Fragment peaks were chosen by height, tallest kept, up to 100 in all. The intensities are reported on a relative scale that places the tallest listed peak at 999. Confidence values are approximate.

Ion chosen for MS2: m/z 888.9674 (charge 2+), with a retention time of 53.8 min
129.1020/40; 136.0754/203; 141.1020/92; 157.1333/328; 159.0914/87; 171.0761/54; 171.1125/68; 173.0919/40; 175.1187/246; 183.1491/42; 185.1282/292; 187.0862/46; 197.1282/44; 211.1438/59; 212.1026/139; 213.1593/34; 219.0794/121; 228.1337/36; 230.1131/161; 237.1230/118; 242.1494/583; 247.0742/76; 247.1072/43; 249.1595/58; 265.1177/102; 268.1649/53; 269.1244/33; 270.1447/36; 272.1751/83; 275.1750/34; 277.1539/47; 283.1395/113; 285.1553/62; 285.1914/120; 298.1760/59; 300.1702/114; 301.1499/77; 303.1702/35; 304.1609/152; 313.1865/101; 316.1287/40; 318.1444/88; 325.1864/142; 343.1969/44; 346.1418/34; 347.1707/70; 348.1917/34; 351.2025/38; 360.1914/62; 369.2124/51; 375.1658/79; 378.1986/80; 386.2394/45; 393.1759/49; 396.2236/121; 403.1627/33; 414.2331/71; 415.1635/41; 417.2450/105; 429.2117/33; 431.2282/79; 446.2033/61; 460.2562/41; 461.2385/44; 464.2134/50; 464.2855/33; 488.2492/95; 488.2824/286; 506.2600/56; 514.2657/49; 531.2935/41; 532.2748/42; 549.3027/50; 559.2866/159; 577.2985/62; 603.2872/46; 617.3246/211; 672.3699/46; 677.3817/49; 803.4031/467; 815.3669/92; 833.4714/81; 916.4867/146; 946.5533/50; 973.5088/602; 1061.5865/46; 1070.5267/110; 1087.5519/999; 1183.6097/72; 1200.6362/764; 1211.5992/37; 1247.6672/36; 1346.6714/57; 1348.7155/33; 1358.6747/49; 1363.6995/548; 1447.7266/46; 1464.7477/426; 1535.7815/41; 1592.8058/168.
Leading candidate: LWETWDLGVSLVSSGK
Confidence in the match: 90%
Mods: none | Monoisotopic mass: 1775.9094 Da | Mass error: +6.1 ppm | Explained intensity: 8% | Cleavages seen: 8 of 15 | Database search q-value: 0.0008 | Source protein: L-threonine 3-dehydrogenase (COPRO5265_1187, B5Y9P8) | Protein positions: 289-304
Ions assigned: 300.17 -> b2; 417.25 -> y9^2+; 159.09 -> Imm-W; 272.18 -> a2; 833.47 -> y9; 378.20 -> y4; 360.19 -> y4-18; 946.55 -> y10; 677.38 -> y7; 1061.59 -> y11; 531.29 -> y11^2+; 129.10 -> y1-18; 1247.67 -> y12; 429.21 -> b3; 1348.72 -> y13

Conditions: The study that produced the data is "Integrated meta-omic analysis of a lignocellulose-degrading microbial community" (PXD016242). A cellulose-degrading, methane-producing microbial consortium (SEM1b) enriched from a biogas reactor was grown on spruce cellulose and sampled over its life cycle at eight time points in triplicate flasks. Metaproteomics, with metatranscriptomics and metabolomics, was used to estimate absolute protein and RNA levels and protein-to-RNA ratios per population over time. Sample conditions: organism: SEM1b microbial consortium (Ruminiclostridium thermocellum, Coprothermobacter proteolyticus, Methanothermobacter thermautotrophicus and others); material: cells from culture; medium: spruce cellulose medium; time: 13 h. The proteins underwent trypsin digestion. Which instrument and fragmentation? Q Exactive and HCD.